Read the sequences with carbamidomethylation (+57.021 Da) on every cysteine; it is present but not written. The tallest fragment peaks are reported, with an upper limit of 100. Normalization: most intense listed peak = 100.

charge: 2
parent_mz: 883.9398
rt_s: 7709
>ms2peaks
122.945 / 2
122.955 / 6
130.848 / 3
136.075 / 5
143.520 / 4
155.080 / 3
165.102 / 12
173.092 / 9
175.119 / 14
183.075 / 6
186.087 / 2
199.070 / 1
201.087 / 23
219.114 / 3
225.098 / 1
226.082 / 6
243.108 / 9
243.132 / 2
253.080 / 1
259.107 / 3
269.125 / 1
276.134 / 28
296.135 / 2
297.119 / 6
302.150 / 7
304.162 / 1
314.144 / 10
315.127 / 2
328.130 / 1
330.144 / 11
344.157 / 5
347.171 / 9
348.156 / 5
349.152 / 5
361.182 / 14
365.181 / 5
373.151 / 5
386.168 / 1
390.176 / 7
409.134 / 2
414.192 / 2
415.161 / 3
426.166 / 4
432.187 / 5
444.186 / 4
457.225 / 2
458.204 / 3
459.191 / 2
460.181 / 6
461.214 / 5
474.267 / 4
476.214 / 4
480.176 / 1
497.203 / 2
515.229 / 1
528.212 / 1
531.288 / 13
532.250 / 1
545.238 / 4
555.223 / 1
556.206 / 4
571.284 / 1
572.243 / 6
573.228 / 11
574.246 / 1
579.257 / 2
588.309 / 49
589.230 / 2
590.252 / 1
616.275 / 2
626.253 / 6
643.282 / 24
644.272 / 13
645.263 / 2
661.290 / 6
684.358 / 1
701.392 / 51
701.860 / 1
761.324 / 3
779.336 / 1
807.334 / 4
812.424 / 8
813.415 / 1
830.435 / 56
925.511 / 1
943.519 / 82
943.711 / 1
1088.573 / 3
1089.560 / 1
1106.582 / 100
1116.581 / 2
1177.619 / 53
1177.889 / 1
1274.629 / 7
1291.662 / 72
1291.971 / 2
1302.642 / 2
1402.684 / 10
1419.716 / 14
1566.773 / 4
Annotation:
| m/z | ion |
|---|---|
| 175.119 | y1 +R |
| 304.162 | y2 +E |
| 361.182 | y3 +G |
| 474.267 | y4 +L |
| 531.288 | y5 +G |
| 588.309 | y6 +G |
| 701.392 | y7 +L |
| 830.435 | y8 +E |
| 943.519 | y9 +L |
| 1106.582 | y10 +Y |
| 1177.619 | y11 +A |
| 1291.662 | y12 +N |
| 1419.716 | y13 +Q |
| 201.087 | b2 +EA |
| 348.156 | b3 +F |
| 476.214 | b4 +Q |
| 590.252 | b5 +N |
| 661.290 | b6 +A |
| 344.157 | y3-NH3 |
| 571.284 | y6-NH3 |
| 812.424 | y8-H2O |
| 813.415 | y8-NH3 |
| 925.511 | y9-H2O |
| 1088.573 | y10-H2O |
| 1089.560 | y10-NH3 |
| 1274.629 | y12-NH3 |
| 1402.684 | y13-NH3 |
| 183.075 | b2-H2O |
| 330.144 | b3-H2O |
| 458.204 | b4-H2O |
| 459.191 | b4-NH3 |
| 572.243 | b5-H2O |
| 573.228 | b5-NH3 |
| 643.282 | b6-H2O |
| 644.272 | b6-NH3 |
| 807.334 | b7-NH3 |
| 173.092 | a2 |
| 186.087 | internal NA |
| 219.114 | internal AF |
| 243.108 | internal QN |
| 243.132 | internal LE |
| 276.134 | internal FQ |
| 314.144 | internal QNA |
| 347.171 | internal AFQ |
| 349.152 | internal NAY |
| 390.176 | internal FQN |
| 461.214 | internal AFQN |
| 136.075 | imm(Y) |
Leading candidate: EAFQNAYLELGGLGER (0.99)
Molecular formula: C78H119N21O26; Precursor mass error: +0.9 ppm; Share of listed intensity explained: 84%; Bonds covered: 14 of 15; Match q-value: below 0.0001; Organism: Mus musculus

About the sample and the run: The origin of the sample is Mus musculus. Digest: trypsin. These are HCD spectra acquired on Q Exactive Plus.